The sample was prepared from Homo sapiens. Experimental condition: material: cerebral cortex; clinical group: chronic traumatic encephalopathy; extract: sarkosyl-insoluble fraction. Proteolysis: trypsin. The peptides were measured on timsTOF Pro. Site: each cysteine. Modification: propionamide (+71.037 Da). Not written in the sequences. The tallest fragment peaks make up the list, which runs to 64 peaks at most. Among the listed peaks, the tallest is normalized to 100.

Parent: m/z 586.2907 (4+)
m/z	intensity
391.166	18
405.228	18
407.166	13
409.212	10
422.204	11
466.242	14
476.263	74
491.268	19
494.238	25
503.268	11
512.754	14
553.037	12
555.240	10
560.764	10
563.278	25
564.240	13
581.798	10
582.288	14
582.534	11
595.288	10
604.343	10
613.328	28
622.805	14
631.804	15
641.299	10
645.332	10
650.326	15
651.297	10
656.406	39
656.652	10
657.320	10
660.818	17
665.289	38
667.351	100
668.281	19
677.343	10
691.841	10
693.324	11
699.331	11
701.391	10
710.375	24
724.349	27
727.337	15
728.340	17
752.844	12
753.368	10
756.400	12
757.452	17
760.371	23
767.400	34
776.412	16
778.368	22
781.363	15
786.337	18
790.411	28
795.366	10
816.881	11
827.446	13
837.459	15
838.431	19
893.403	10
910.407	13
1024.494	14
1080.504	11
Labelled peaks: y3 405.228; a5 466.242; y4 476.263; b5 494.238; y10++ 512.754; y11++ 563.278; y5 613.328; y12-H2O++ 622.805; y12++ 631.804; b6 668.281; y6 710.375; b14++ 752.844; a7 753.368; y7 767.400; b7 781.363; b16++ 816.881; y8 838.431; b8 910.407; y10 1024.494; b10 1080.504
Best candidate: DAGLHCLELGHTGEAGPHAMVR (almost certain)
Formula: C98H156N32O31S2; Calculated monoisotopic mass: 2341.1056 Da; Bond coverage: 13 of 21; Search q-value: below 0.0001; Source protein: Phosphoribosylformylglycinamidine synthase (PFAS, O15067); Position in protein: 970-991; Neutral mass: 2341.134 Da